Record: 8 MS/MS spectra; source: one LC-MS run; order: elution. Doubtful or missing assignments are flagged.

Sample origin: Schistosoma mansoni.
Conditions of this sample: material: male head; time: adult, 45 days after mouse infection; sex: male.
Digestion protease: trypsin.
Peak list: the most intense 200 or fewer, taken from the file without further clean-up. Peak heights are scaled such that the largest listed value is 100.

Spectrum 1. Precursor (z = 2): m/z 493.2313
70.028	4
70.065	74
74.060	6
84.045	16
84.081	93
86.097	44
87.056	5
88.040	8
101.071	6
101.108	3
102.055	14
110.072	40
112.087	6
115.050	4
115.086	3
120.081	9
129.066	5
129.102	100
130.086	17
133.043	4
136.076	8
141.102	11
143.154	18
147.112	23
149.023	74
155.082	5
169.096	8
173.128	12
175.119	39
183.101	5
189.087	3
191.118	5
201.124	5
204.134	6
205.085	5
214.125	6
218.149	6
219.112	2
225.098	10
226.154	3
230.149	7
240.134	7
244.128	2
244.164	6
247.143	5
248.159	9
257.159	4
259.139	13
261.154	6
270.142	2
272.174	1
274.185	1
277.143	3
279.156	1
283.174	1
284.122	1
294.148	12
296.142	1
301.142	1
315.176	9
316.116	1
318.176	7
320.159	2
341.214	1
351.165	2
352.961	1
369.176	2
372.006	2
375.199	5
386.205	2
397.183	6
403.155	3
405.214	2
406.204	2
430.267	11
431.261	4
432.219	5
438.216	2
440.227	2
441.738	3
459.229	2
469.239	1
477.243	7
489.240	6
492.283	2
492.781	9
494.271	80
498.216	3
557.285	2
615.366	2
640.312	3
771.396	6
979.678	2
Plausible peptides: none found

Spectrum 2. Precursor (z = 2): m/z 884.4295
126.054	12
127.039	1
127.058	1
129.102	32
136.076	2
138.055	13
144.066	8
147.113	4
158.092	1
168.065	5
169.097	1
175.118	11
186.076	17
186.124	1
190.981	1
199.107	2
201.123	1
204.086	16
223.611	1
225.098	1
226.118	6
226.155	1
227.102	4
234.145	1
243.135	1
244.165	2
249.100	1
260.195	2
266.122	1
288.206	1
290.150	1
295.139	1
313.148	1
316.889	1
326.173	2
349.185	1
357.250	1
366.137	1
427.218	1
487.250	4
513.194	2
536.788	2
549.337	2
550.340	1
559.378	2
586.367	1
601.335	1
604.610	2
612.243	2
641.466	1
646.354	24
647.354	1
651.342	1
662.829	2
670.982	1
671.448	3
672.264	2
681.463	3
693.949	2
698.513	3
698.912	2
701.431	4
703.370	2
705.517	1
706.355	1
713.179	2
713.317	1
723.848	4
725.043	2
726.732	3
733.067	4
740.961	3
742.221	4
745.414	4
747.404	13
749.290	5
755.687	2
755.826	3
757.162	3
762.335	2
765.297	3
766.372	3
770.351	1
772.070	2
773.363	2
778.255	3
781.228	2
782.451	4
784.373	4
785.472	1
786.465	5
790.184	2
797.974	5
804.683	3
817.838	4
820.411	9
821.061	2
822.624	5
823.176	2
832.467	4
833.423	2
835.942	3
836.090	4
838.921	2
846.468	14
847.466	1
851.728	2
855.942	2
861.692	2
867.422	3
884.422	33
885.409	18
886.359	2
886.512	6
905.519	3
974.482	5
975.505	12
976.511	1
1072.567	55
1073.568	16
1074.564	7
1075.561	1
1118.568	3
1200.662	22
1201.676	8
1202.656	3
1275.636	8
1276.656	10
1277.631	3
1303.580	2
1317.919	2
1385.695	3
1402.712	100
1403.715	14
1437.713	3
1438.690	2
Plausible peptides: unassigned

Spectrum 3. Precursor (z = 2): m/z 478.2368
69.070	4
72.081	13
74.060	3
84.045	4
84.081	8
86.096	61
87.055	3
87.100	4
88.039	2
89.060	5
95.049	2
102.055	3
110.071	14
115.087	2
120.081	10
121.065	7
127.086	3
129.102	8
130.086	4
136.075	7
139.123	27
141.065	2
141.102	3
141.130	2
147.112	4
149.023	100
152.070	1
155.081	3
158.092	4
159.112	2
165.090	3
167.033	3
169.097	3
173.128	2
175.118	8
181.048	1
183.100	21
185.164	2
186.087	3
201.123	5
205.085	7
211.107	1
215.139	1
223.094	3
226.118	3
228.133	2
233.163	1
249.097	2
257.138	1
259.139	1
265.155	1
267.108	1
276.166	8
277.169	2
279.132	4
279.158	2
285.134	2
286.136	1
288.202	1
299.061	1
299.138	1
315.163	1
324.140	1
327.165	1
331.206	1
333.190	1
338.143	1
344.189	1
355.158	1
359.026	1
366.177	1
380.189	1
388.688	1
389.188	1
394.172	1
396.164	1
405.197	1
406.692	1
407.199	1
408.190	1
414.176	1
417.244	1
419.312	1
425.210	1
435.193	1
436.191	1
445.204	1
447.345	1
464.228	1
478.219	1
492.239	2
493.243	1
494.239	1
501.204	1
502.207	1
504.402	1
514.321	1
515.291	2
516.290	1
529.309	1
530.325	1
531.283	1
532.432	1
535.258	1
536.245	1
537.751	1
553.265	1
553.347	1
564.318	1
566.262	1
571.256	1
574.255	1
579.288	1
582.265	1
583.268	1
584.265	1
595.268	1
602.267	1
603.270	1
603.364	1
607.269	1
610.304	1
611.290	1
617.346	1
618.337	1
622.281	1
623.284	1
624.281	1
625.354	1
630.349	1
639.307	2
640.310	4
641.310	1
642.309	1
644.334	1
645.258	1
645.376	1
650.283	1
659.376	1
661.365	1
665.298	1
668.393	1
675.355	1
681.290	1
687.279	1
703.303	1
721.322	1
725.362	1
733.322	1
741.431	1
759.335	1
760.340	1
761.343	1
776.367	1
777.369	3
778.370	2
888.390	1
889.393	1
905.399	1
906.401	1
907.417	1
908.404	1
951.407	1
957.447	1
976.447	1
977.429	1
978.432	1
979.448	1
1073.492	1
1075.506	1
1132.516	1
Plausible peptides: unassigned

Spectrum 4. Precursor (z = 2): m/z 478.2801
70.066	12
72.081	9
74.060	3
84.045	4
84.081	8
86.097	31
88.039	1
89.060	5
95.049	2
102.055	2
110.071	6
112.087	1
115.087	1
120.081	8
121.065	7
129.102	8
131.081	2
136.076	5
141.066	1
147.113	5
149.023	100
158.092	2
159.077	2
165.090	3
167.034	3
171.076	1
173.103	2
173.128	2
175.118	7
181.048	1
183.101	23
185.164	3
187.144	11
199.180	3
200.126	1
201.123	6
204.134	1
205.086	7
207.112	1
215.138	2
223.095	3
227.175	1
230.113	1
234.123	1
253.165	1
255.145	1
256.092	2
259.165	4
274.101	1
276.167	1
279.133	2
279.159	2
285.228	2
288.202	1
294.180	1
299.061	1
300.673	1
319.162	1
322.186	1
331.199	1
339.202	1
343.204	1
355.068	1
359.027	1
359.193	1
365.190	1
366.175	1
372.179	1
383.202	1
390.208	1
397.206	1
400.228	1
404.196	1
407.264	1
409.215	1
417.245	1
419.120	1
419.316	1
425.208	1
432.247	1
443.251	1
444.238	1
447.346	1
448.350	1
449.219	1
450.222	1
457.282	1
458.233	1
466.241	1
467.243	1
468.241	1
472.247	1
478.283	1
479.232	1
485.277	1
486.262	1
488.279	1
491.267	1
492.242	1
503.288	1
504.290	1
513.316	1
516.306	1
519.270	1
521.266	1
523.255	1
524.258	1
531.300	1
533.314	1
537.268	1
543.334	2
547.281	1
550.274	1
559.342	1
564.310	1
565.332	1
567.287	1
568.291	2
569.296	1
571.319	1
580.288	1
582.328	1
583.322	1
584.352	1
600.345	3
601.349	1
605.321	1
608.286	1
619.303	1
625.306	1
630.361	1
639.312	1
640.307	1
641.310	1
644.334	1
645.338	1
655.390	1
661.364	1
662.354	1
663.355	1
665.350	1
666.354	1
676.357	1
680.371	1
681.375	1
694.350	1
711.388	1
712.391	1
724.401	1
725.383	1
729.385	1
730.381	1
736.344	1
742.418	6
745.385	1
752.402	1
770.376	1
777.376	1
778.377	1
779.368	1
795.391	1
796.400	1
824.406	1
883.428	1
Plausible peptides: {"LIEPIQSR": "35%", "another sequence or form": "65%"}
Marked peaks:
  86.097 L/I immonium
  70.066 P immonium
  175.118 y_1
  84.045 E-H2O immonium
  199.180 a_2
  600.345 y_5
  102.055 E immonium
  158.092 y_1-NH3
  112.087 R-NH3 immonium
  729.385 y_6
  227.175 b_2
  503.288 y_4
  300.673 y_5++
  390.208 y_3
  711.388 y_6-H2O
  504.290 y_4 isotope
  485.277 y_4-H2O
  583.322 y_5-NH3
  582.328 y_5-H2O
  478.283 prec++
  486.262 y_4-NH3
  712.391 y_6-H2O isotope
  601.349 y_5 isotope
  730.381 y_6 isotope

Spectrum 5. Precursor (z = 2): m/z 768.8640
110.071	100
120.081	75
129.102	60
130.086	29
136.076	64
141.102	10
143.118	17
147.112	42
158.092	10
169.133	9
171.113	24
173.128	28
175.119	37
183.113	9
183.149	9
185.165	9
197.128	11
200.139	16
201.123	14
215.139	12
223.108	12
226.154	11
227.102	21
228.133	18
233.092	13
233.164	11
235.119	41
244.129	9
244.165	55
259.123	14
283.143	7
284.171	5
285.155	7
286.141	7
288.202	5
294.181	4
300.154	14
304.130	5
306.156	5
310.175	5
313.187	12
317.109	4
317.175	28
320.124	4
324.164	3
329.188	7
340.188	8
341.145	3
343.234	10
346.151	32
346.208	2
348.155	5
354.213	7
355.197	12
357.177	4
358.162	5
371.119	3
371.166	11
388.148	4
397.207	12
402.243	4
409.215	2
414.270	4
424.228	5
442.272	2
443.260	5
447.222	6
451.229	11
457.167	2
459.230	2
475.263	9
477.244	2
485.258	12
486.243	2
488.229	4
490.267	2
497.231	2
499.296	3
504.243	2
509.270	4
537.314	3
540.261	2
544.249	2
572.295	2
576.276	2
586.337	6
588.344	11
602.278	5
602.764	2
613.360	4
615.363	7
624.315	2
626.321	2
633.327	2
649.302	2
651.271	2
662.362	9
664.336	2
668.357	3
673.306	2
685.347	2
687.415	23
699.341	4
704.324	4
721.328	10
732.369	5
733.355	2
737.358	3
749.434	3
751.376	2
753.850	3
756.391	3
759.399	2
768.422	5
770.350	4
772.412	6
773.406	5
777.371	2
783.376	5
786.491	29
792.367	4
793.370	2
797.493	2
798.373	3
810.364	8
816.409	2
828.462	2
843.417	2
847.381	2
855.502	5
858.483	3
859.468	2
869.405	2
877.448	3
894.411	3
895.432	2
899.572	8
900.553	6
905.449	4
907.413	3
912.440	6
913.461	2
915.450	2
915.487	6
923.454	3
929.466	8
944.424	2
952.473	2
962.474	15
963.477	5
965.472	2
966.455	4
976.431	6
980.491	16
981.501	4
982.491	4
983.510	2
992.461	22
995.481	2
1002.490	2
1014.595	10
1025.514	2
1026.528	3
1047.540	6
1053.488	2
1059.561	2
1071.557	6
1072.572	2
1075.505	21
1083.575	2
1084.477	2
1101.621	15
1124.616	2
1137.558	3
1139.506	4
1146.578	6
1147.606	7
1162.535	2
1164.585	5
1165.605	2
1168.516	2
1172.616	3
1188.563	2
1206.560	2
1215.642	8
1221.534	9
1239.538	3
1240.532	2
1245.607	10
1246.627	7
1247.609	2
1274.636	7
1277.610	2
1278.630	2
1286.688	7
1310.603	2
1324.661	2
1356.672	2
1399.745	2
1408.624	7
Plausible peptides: unidentified

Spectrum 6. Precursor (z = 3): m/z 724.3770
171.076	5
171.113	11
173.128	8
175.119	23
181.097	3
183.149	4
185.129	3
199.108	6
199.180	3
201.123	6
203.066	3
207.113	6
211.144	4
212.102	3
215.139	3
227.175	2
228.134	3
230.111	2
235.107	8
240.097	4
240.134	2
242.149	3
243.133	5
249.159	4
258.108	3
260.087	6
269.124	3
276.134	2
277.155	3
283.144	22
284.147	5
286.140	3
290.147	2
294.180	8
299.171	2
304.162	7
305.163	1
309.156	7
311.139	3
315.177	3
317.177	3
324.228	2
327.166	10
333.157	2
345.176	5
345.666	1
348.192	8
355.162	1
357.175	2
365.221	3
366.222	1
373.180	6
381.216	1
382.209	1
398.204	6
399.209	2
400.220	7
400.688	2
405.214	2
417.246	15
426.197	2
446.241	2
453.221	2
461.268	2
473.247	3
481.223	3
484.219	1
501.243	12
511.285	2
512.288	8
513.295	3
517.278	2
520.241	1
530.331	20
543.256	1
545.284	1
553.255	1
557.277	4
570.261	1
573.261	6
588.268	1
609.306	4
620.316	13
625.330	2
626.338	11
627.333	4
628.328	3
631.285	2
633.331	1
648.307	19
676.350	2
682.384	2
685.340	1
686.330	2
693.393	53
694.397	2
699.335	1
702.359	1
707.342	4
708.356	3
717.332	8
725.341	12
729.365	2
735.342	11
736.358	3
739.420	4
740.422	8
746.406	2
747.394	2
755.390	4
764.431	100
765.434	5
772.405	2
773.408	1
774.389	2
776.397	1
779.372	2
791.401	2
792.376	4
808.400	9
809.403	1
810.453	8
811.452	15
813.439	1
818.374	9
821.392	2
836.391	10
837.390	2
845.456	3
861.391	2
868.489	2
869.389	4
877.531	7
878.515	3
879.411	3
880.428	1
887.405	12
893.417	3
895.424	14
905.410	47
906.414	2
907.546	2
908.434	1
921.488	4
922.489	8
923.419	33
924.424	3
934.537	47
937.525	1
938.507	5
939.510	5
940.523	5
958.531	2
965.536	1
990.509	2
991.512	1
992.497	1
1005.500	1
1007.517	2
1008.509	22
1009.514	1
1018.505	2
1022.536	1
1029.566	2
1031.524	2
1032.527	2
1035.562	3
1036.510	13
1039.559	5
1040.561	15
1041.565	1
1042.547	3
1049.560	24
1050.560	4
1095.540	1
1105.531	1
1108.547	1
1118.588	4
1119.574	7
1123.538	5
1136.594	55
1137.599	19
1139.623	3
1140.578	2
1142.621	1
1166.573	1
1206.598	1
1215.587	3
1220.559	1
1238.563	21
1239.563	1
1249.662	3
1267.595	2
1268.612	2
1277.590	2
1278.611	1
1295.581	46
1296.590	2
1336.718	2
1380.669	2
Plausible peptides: no confident match

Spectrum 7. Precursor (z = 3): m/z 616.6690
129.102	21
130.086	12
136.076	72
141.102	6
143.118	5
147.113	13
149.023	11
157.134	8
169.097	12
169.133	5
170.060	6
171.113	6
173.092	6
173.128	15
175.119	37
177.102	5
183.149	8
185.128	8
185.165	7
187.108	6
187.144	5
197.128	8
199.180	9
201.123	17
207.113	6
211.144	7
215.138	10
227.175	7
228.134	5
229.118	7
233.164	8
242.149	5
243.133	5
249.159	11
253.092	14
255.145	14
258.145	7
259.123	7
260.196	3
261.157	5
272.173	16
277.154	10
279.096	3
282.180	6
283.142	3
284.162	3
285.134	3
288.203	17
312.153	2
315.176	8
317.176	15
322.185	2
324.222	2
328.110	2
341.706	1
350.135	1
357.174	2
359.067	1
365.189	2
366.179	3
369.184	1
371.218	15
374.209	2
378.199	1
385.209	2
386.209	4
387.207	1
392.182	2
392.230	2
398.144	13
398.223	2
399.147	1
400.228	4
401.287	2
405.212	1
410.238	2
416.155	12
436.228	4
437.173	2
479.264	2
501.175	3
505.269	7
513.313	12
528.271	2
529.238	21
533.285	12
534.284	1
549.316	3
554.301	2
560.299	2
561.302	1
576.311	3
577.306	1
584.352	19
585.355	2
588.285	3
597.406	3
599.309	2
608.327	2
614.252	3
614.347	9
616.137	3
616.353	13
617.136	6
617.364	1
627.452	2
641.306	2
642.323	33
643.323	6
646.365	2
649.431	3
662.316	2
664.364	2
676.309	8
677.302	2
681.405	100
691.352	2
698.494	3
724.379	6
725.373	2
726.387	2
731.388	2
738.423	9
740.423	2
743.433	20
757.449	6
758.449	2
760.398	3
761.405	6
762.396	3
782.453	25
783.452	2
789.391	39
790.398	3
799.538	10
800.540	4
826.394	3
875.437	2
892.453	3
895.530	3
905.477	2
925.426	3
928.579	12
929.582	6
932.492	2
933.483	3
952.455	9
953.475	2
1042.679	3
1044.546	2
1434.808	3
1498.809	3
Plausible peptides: no reliable match

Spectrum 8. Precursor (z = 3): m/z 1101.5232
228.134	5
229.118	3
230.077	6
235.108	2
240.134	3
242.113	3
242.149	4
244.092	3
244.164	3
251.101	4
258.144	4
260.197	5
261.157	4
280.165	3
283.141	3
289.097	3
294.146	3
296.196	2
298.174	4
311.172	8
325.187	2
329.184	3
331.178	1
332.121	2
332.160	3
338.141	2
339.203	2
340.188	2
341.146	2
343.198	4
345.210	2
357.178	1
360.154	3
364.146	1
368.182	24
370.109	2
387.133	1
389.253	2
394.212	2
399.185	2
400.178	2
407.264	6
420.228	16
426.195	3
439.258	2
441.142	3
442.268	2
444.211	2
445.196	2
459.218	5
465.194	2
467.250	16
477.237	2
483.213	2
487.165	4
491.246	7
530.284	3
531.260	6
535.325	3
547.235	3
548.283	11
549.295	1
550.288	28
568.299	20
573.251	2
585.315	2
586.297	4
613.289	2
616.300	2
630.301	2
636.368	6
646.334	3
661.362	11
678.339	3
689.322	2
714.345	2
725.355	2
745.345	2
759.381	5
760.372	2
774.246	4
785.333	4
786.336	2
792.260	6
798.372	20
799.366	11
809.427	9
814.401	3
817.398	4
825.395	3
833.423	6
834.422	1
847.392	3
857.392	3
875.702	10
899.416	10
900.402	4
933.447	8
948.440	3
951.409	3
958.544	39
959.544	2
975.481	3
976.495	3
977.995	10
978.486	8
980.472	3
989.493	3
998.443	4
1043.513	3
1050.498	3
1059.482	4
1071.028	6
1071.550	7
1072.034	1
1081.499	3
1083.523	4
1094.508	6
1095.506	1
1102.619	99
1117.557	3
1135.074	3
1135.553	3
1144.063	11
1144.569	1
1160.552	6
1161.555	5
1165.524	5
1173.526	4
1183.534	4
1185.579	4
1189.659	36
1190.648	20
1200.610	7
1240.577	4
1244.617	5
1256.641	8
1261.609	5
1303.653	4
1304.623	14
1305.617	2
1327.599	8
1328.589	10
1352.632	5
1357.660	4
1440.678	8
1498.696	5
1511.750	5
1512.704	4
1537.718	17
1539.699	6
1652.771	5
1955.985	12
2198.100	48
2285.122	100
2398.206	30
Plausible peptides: no peptide assigned